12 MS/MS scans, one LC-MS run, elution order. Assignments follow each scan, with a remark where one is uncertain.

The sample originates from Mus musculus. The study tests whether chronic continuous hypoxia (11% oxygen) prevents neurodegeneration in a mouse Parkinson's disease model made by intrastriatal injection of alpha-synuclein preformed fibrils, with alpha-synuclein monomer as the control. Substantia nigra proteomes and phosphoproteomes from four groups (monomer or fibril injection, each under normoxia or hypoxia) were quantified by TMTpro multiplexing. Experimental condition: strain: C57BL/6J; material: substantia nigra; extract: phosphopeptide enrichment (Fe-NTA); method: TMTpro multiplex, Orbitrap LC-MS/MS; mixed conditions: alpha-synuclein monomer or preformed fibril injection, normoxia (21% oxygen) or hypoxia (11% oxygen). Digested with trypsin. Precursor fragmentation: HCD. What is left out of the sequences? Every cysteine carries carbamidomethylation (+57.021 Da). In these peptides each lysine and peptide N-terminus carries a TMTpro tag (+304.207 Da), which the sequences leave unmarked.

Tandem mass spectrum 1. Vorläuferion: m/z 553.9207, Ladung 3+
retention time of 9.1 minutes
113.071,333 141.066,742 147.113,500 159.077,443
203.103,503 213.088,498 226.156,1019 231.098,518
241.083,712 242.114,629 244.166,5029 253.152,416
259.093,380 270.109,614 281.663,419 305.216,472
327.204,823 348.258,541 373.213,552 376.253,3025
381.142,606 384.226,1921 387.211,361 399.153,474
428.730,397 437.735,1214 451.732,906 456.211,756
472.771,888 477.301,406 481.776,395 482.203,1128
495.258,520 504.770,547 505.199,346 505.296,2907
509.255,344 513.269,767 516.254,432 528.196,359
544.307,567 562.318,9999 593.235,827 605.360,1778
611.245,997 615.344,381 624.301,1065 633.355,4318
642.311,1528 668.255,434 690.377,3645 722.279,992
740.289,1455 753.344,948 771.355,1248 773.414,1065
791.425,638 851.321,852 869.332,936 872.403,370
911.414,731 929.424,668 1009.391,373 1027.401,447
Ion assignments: nothing assigned
Proposed peptide: no confident match

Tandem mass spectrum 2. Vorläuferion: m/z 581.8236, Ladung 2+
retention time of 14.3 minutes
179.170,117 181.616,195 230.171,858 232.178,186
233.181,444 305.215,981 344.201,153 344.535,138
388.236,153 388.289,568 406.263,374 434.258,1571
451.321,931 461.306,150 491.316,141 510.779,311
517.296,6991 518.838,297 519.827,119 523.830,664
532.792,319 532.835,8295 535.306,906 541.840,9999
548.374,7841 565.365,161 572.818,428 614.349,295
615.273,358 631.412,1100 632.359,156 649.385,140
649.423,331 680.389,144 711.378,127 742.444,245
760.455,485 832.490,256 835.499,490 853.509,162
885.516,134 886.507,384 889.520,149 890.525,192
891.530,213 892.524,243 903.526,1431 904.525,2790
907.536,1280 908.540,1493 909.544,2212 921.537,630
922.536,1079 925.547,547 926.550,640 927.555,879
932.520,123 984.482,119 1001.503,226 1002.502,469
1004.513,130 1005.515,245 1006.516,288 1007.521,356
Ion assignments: nothing assigned
Proposed peptide: unassigned

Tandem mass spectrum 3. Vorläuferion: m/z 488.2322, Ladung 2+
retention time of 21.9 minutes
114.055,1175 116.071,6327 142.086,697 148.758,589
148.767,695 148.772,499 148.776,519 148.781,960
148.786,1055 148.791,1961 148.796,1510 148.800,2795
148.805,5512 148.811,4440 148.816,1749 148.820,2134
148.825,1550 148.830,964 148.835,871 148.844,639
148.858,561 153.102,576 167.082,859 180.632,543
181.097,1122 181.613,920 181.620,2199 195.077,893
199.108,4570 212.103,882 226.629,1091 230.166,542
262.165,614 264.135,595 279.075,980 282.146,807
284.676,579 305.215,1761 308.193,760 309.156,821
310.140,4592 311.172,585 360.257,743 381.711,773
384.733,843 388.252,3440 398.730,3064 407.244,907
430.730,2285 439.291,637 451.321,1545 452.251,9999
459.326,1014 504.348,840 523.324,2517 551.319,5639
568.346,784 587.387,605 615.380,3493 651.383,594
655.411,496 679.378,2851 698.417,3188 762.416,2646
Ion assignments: nothing assigned
Proposed peptide: not identified

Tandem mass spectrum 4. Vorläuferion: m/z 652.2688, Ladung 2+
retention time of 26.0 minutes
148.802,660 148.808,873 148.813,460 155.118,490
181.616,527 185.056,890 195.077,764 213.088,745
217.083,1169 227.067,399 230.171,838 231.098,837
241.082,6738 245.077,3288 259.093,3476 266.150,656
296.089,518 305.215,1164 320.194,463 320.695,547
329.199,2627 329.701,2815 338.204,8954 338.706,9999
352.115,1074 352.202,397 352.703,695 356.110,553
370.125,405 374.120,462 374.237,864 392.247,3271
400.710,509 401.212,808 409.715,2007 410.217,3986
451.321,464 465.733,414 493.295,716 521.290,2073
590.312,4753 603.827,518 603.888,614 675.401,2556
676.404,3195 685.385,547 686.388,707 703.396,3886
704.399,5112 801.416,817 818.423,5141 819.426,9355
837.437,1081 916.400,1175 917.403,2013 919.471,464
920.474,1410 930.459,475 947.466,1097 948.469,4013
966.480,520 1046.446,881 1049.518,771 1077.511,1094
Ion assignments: nothing assigned
Proposed peptide: unidentified

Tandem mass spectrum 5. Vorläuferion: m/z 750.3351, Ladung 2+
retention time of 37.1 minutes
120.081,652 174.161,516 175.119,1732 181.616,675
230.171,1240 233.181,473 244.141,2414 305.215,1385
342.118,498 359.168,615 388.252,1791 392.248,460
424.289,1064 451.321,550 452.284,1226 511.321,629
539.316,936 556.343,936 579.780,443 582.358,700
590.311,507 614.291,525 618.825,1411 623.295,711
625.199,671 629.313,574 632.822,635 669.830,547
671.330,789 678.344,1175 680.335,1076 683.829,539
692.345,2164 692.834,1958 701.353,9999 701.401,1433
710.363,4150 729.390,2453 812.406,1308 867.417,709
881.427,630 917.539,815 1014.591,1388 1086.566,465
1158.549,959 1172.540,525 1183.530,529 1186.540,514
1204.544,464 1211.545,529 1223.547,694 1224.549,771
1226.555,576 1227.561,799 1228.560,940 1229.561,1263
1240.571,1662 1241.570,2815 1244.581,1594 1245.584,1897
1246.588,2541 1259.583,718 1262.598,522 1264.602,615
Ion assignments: nothing assigned
Proposed peptide: unknown

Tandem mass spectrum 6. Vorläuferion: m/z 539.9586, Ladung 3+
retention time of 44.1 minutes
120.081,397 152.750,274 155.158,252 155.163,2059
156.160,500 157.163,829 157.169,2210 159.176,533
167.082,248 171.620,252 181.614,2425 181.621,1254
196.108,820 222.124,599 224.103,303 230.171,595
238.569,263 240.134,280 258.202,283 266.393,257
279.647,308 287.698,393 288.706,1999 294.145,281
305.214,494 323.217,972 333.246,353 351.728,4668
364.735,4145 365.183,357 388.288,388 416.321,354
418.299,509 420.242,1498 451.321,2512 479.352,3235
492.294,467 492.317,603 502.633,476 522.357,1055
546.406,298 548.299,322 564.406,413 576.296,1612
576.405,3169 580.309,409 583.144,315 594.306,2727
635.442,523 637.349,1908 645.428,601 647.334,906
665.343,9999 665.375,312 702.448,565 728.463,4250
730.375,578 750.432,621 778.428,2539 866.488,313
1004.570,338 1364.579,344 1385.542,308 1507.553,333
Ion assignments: nothing assigned
Proposed peptide: unassigned

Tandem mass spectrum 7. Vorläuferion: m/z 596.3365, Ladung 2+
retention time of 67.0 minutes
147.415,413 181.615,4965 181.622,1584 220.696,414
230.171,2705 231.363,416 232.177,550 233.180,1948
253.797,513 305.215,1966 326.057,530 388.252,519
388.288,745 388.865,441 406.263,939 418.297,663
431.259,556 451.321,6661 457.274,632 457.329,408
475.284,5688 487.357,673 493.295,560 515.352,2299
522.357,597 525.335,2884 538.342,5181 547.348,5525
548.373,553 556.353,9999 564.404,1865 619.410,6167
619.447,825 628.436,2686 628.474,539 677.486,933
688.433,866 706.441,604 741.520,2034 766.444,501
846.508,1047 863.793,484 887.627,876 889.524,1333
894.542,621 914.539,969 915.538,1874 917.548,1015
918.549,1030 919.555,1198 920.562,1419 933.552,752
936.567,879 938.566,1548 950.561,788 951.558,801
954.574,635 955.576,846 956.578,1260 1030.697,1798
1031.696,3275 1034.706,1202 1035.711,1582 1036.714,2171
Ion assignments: nothing assigned
Proposed peptide: unassigned

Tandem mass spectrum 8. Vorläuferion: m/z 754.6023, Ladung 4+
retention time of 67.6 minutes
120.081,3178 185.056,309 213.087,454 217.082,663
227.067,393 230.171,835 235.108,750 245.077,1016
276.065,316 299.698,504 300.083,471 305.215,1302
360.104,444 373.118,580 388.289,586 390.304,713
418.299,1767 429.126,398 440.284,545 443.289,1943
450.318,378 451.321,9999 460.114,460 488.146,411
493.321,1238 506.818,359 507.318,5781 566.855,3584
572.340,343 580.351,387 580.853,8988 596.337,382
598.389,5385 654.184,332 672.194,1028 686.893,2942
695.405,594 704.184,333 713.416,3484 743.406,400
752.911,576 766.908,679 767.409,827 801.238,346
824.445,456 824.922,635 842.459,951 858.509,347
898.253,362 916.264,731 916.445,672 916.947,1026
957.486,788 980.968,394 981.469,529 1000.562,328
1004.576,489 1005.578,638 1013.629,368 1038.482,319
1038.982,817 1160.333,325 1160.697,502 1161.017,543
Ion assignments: nothing assigned
Proposed peptide: unknown

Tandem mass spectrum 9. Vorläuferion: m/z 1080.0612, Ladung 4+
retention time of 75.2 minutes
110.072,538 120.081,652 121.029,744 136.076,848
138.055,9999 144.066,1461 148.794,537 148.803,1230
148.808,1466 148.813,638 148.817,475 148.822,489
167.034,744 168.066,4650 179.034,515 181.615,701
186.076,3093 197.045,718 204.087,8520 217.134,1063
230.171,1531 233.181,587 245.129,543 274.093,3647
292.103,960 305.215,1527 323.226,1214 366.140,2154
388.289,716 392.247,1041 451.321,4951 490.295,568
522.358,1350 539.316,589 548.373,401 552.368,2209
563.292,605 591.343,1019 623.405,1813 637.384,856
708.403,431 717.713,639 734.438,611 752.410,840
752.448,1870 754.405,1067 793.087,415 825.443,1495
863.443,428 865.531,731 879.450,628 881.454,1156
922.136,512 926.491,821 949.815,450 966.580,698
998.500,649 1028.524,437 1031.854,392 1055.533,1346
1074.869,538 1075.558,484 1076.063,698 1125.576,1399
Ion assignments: nothing assigned
Proposed peptide: no reliable match

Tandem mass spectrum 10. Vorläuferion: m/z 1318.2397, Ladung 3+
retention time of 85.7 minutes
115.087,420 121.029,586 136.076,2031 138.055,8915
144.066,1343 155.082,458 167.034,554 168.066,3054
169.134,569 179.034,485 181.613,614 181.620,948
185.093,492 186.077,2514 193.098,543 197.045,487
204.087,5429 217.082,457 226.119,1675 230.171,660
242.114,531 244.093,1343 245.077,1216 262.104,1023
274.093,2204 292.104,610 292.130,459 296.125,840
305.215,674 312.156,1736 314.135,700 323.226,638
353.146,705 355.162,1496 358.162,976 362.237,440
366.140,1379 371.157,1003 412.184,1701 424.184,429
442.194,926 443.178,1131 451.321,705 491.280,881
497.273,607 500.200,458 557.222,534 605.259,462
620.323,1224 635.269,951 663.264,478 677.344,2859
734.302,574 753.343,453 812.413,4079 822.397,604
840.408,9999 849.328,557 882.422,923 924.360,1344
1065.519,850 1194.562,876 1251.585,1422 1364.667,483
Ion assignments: nothing assigned
Proposed peptide: no peptide assigned

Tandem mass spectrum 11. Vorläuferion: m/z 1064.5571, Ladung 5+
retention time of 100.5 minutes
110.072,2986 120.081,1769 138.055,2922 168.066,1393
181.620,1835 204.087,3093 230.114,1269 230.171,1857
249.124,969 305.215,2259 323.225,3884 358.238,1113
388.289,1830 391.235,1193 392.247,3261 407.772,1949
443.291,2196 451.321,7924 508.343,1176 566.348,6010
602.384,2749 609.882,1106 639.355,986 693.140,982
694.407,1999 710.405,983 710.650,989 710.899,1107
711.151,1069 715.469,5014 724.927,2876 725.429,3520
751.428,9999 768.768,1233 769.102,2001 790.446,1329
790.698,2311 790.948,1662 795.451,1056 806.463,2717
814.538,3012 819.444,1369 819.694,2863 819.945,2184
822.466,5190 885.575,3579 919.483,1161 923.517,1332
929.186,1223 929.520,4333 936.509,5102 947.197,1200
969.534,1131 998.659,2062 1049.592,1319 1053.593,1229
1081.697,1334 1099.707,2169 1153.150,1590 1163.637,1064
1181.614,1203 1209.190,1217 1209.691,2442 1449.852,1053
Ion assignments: nothing assigned
Proposed peptide: unknown

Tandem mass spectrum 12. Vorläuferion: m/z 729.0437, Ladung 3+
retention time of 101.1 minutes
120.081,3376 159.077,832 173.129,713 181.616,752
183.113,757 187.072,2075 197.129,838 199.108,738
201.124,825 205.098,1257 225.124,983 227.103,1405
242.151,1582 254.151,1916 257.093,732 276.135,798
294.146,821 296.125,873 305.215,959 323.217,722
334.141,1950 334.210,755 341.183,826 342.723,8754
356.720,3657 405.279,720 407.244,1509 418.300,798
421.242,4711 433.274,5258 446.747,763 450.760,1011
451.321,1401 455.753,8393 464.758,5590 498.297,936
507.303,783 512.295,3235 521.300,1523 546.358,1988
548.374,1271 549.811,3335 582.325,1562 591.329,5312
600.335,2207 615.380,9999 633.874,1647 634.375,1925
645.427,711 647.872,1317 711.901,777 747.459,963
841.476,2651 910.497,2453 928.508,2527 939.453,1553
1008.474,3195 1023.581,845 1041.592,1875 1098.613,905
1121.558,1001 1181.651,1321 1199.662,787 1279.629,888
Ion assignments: nothing assigned
Proposed peptide: unidentified